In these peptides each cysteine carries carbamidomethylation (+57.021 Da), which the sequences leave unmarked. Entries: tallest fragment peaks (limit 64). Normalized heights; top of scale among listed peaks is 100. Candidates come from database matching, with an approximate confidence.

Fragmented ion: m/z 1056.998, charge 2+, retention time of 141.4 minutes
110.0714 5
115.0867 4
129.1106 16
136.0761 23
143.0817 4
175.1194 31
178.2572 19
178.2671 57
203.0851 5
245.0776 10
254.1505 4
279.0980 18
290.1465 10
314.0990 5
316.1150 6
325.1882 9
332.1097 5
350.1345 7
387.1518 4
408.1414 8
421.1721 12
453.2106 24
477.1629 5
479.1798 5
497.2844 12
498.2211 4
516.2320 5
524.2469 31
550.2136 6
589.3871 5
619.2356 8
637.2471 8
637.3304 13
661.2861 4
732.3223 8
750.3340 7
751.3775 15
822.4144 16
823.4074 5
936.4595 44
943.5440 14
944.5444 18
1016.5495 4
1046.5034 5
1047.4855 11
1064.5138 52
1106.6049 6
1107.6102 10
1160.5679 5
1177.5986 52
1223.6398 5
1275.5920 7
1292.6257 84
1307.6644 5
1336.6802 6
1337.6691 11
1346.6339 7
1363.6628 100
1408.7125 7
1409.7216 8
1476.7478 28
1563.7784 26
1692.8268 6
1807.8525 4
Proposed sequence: AAYDESLADLQNANLAYDR (confidence 99%)
Monoisotopic mass: 2111.9760 Da
Species: Rhizobium etli
Observed mass: 2111.981 Da
Peak annotations: 115.0867 is a2 | 136.0761 is imm. Y | 143.0817 is b2 | 175.1194 is y1 | 245.0776 is DE internal | 279.0980 is YD internal | 290.1465 is y2 | 314.0990 is DES-H2O internal | 332.1097 is DES internal | 350.1345 is AYD internal | 408.1414 is YDE internal | 421.1721 is b4 | 453.2106 is y3 | 479.1798 is AYDE internal | 524.2469 is y4 | 550.2136 is b5 | 619.2356 is b6-H2O | 637.2471 is b6 | 637.3304 is y5 | 732.3223 is b7-H2O | 750.3340 is b7 | 751.3775 is y6 | 822.4144 is y7 | 936.4595 is y8 | 1046.5034 is y9-H2O | 1047.4855 is y9-NH3 | 1064.5138 is y9 | 1160.5679 is y10-NH3 | 1177.5986 is y10 | 1275.5920 is y11-NH3 | 1292.6257 is y11 | 1346.6339 is y12-NH3 | 1363.6628 is y12 | 1476.7478 is y13 | 1563.7784 is y14 | 1692.8268 is y15 | 1807.8525 is y16

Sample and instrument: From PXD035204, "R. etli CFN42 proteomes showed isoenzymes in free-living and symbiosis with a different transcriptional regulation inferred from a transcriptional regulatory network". The sample is from Rhizobium etli CFN 42. Sample details: strain: CFN42; material: free-living cells; setting: free-living culture; time: 6 h growth; medium: minimal medium with ammonium chloride and succinate. Protease used: trypsin. Acquisition details: instrument LTQ, fragmentation HCD.